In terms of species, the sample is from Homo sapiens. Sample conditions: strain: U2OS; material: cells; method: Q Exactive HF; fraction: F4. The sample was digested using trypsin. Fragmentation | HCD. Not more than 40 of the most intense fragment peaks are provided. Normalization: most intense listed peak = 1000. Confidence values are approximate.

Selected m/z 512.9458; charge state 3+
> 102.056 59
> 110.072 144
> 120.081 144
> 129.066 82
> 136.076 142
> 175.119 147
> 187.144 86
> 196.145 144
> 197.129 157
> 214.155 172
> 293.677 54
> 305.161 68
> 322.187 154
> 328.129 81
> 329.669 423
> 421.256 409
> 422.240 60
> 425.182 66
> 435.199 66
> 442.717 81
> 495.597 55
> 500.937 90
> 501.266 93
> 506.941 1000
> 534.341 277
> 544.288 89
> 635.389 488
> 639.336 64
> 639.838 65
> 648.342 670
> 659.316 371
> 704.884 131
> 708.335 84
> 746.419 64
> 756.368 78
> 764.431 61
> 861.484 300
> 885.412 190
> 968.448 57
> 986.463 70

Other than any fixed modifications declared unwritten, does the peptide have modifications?
No, nothing to report.

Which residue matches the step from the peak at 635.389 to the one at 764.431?
Gap of 129.042 observed, consistent with residue mass 129.043 for glutamate (E).

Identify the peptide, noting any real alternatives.
QIYRDPETLVFR
How sure: high, 99%

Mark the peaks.
mz,ion
506.94,precursor-H2O^3+
648.34,y10^2+
635.39,y5
329.67,b5-H2O^2+
421.26,y3
659.32,b5-NH3
861.48,y7
534.34,y4
885.41,b7-NH3
214.16,a2
322.19,y2
175.12,y1
120.08,imm F
136.08,imm Y
704.88,y11^2+
544.29,b4-NH3
442.72,b7-H2O^2+
756.37,b6-NH3
986.46,b8-NH3
305.16,y2-NH3
435.20,int. YRD
639.84,y10-H2O^2+ isotope
746.42,y6-H2O
639.34,y10-H2O^2+
764.43,y6
422.24,y7-H2O^2+
102.06,imm E